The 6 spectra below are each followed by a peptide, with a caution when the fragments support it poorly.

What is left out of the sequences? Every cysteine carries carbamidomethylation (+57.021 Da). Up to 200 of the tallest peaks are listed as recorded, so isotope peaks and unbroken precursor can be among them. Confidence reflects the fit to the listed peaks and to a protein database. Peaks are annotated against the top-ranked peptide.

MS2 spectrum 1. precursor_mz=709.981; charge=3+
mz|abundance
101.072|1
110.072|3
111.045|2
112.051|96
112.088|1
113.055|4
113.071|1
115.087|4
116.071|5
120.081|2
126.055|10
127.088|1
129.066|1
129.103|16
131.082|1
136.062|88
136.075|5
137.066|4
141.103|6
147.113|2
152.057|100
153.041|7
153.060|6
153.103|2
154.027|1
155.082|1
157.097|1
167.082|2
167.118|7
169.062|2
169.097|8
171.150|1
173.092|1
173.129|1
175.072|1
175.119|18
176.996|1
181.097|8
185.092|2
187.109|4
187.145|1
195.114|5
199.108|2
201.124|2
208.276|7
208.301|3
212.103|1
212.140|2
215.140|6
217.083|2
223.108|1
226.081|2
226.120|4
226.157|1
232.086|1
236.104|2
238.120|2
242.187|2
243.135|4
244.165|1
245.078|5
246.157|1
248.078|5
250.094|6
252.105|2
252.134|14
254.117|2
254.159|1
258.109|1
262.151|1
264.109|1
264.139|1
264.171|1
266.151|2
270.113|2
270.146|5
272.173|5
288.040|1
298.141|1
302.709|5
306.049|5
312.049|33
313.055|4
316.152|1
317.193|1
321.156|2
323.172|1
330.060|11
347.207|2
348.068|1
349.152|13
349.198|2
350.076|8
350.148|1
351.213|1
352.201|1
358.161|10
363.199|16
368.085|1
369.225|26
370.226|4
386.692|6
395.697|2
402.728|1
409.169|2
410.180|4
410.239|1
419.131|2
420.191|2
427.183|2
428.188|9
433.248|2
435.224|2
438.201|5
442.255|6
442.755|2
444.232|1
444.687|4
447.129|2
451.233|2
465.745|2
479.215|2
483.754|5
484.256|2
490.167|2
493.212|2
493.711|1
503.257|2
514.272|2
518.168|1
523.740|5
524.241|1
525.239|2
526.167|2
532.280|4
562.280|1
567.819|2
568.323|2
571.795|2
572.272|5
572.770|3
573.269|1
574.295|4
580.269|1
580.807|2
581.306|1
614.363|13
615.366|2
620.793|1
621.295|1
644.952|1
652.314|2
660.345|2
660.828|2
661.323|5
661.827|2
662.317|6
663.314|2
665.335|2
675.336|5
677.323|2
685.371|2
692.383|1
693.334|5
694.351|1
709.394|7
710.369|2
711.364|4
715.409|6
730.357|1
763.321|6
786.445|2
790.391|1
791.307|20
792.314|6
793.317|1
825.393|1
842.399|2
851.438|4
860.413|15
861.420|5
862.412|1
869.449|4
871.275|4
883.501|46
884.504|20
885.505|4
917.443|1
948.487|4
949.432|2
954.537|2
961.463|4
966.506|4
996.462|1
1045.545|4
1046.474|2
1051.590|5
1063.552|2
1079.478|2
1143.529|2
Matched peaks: nothing assigned
Match: no peptide assigned

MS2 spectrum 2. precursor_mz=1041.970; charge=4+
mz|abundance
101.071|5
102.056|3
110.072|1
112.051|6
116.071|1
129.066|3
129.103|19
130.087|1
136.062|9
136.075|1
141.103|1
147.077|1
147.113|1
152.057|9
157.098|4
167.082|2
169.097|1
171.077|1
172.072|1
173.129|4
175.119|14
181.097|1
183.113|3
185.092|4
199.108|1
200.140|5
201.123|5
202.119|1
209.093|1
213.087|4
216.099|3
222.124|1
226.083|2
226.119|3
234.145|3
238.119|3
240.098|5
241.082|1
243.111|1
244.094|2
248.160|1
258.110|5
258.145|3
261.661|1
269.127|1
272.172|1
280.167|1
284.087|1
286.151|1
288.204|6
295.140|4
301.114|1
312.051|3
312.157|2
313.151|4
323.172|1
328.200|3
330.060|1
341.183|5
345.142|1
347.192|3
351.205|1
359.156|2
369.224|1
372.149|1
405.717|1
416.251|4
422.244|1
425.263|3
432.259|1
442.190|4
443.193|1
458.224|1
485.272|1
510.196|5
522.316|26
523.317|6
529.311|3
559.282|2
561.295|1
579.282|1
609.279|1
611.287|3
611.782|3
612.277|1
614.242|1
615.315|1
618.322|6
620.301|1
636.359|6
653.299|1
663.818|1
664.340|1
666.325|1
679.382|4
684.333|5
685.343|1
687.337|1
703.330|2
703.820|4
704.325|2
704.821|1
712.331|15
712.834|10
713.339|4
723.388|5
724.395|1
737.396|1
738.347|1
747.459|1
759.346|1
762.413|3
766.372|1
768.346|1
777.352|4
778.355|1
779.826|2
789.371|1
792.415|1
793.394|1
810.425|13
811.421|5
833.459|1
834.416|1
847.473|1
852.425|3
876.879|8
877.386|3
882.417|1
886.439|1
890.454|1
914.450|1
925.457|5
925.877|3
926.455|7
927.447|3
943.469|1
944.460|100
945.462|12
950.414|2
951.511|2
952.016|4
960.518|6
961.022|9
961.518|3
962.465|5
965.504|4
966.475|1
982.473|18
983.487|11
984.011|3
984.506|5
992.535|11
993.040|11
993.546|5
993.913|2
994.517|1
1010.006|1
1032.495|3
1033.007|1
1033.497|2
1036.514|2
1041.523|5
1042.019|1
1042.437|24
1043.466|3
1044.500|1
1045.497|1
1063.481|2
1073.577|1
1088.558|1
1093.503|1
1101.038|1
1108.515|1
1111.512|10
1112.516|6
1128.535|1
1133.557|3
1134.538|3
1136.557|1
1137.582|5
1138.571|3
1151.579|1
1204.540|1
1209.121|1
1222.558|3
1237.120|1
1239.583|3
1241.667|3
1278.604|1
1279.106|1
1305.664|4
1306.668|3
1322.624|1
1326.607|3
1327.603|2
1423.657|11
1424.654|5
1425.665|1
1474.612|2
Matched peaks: nothing assigned
Match: unassigned

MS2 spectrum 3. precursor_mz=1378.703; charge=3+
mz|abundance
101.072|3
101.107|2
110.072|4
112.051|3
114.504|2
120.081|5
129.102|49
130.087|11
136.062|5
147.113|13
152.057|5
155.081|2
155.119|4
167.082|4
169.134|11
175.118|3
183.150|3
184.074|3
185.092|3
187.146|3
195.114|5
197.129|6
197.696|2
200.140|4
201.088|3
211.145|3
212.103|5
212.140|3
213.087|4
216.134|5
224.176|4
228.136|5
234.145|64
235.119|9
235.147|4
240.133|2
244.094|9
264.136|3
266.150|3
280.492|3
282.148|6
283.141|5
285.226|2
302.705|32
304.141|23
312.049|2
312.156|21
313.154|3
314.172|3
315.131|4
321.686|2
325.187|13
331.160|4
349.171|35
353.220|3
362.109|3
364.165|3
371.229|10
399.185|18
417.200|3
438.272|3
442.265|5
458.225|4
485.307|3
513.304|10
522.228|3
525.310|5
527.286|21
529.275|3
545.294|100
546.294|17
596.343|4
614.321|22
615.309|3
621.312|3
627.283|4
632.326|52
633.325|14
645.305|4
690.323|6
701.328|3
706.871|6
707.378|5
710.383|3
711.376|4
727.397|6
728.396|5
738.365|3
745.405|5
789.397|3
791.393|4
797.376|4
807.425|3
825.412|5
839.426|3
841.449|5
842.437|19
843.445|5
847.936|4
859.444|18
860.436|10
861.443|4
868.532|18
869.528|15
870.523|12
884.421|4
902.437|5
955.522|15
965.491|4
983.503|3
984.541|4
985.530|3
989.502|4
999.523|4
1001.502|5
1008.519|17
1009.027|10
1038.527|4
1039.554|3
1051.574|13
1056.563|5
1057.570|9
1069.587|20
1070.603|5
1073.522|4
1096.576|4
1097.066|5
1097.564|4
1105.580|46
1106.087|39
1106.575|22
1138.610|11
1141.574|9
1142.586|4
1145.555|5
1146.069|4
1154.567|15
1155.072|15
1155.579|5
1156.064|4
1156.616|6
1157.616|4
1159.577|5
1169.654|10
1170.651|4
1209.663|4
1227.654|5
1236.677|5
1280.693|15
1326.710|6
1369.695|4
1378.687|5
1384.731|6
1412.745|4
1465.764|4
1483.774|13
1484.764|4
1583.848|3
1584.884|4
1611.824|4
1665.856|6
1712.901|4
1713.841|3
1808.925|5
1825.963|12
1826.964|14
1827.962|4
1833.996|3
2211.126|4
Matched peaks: nothing assigned
Match: unidentified

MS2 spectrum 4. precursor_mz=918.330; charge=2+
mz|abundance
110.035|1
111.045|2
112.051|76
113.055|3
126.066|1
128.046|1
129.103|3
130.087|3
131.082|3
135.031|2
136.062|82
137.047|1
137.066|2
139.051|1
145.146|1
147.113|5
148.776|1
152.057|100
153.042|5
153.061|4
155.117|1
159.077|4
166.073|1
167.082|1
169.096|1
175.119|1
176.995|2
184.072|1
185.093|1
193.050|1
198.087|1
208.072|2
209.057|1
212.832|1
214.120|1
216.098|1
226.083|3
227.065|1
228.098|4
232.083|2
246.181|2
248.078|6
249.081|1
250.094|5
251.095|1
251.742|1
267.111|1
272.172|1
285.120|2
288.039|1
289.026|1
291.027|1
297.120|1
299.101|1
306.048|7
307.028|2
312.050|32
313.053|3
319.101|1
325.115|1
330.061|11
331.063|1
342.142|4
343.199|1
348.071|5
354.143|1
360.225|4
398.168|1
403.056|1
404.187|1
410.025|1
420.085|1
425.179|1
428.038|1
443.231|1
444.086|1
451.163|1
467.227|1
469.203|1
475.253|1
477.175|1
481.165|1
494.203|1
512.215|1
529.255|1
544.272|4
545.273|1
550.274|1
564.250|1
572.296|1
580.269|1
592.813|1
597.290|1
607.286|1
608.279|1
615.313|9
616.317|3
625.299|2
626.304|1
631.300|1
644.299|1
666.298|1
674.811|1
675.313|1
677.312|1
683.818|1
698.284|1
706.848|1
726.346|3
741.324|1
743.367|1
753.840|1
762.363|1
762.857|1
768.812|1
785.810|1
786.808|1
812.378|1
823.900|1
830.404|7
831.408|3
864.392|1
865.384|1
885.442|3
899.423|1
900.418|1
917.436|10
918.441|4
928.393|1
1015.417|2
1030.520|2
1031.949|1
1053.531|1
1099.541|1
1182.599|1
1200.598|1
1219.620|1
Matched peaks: nothing assigned
Match: unknown

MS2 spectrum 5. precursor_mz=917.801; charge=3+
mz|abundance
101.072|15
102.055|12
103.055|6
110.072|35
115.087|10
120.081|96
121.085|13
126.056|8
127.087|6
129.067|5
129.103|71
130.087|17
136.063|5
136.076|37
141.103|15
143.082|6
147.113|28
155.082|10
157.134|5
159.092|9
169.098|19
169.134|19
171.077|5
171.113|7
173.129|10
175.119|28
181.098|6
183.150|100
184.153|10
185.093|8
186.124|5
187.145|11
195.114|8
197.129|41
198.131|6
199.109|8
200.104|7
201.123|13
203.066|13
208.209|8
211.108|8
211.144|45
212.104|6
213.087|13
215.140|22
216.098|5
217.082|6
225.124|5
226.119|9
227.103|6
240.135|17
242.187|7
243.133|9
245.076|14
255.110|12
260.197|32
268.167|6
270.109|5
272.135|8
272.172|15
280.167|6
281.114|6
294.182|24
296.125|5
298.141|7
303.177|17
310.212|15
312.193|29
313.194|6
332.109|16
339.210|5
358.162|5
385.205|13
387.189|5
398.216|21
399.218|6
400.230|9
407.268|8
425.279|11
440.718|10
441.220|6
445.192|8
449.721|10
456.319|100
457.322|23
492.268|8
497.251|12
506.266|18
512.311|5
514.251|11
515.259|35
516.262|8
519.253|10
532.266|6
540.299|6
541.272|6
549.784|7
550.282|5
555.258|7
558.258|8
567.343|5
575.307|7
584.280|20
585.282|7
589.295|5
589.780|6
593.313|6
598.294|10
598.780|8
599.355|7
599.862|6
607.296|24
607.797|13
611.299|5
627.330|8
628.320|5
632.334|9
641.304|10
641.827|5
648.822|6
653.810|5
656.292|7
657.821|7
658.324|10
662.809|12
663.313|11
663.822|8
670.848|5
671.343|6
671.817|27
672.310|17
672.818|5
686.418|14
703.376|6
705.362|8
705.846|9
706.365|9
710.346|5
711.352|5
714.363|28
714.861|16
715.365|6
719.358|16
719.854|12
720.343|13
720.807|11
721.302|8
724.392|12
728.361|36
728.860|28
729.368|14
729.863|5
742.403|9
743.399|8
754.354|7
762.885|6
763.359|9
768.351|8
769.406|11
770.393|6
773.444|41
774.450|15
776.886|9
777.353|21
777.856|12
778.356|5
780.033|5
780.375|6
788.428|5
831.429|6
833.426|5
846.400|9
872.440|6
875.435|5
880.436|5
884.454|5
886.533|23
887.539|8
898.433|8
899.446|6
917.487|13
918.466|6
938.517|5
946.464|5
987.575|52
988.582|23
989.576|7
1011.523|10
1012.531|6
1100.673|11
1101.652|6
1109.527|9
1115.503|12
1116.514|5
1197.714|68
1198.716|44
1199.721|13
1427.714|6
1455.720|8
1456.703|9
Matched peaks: nothing assigned
Match: none found

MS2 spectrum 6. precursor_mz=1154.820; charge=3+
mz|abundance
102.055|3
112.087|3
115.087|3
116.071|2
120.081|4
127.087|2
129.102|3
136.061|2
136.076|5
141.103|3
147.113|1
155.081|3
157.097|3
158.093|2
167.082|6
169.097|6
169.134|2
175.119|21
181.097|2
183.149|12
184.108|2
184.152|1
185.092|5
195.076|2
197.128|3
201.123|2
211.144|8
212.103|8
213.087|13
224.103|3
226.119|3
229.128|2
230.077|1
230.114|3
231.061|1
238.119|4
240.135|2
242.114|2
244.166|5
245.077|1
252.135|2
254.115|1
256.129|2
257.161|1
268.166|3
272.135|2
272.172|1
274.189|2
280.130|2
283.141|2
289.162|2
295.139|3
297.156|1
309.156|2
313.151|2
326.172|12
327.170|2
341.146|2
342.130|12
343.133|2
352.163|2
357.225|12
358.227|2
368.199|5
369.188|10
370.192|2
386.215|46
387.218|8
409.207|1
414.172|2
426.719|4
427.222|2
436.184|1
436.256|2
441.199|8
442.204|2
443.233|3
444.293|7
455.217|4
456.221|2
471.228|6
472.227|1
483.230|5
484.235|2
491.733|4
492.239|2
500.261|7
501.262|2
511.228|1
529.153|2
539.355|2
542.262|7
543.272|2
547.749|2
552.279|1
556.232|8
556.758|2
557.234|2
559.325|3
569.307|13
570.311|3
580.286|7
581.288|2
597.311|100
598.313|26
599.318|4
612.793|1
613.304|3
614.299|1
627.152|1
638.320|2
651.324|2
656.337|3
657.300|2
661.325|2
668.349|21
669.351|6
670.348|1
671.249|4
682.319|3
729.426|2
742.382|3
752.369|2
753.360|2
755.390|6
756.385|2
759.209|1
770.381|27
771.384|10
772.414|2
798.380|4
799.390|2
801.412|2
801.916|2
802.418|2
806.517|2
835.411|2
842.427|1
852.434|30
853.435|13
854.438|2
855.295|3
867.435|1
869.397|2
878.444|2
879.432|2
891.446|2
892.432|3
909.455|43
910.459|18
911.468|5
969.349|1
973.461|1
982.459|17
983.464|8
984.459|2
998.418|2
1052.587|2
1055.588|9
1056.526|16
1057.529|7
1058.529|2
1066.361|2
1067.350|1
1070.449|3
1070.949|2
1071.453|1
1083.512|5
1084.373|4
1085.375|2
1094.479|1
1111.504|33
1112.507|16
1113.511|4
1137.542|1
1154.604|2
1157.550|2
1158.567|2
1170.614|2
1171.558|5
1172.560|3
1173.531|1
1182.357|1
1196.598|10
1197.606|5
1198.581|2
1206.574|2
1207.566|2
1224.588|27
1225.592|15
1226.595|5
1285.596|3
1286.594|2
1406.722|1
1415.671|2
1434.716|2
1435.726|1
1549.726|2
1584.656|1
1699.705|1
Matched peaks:
175.119: y1 +R
289.162: y2 +N
386.215: y3 +P
500.261: y4 +N
597.311: y5 +P
668.349: y6 +A
852.434: y8 +PS
426.719: y8^2
909.455: y9 +G
1056.526: y10 +F
1171.558: y11 +D
1285.596: y12 +N
201.123: b2 +IS
357.225: b3 +R
569.307: b5 +PD
656.337: b6 +S
770.381: b7 +N
867.435: b8 +P
982.459: b9 +D
491.733: b9^2
1111.504: b10 +E
1224.588: b11 +L
612.793: b11^2
661.325: b12^2 +P
1434.716: b13 +L
158.093: y1-NH3
272.135: y2-NH3
368.199: y3-H2O
369.188: y3-NH3
483.230: y4-NH3
580.286: y5-NH3
651.324: y6-NH3
835.411: y8-NH3
891.446: y9-H2O
892.432: y9-NH3
1584.656: y15-H3PO4
1699.705: y16-H3PO4
1070.449: y20-H3PO4^2
552.279: b5-NH3
752.369: b7-H2O
753.360: b7-NH3
1094.479: b10-NH3
1206.574: b11-H2O
742.382: a7
1083.512: a10
1196.598: a11
1406.722: a13
127.087: internal GP-CO
141.103: internal AP-CO
155.081: internal GP
157.097: internal PS-CO
167.082: internal PS-H2O
169.097: internal AP
183.149: internal LP-CO
184.108: internal NP-CO
185.092: internal PS
211.144: internal LP
212.103: internal NP
213.087: internal PD
224.103: internal GPS-H2O
230.077: internal DN
231.061: internal DD
238.119: internal PSA-H2O
242.114: internal GPS
245.077: internal DE
256.129: internal PSA
283.141: internal APN
309.156: internal PNP
313.151: internal GPSA
326.172: internal PLD
342.130: internal PDE
441.199: internal PLDD
455.217: internal PDEL
456.221: internal SRPD
556.232: internal PLDDD
671.249: internal PLDDDD
102.055: E immonium
112.087: R-NH3 immonium
120.081: F immonium
184.152: internal LP-CO M+1
327.170: internal PLD M+1
343.133: internal PDE M+1
358.227: b3 M+1
370.192: y3-NH3 M+1
387.218: y3 M+1
427.222: y8^2 M+1
442.204: internal PLDD M+1
484.235: y4-NH3 M+1
492.239: b9^2 M+1
501.262: y4 M+1
557.234: internal PLDDD M+1
570.311: b5 M+1
581.288: y5-NH3 M+1
598.313: y5 M+1
599.318: y5 M+2
613.304: b11^2 M+1
669.351: y6 M+1
670.348: y6 M+2
771.384: b7 M+1
853.435: y8 M+1
854.438: y8 M+2
910.459: y9 M+1
911.468: y9 M+2
983.464: b9 M+1
984.459: b9 M+2
1057.529: y10 M+1
1058.529: y10 M+2
1070.949: y20-H3PO4^2 M+1
1071.453: y20-H3PO4^2 M+2
1112.507: b10 M+1
1113.511: b10 M+2
1172.560: y11 M+1
1197.606: a11 M+1
1207.566: b11-H2O M+1
1225.592: b11 M+1
1226.595: b11 M+2
1286.594: y12 M+1
1435.726: b13 M+1
Match: ISRPDSNPDELPLDDDDS[Phospho]DNDFGPSAPNPNR as its M+1 isotope
Certainty: 0.99

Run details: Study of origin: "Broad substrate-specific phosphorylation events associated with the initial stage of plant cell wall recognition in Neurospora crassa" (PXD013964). This one is from Neurospora crassa. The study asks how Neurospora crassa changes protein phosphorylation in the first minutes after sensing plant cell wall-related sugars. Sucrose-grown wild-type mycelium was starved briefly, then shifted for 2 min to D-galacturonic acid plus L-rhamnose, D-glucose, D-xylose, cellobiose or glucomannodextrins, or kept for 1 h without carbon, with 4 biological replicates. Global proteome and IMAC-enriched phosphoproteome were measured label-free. Instrument = Q Exactive.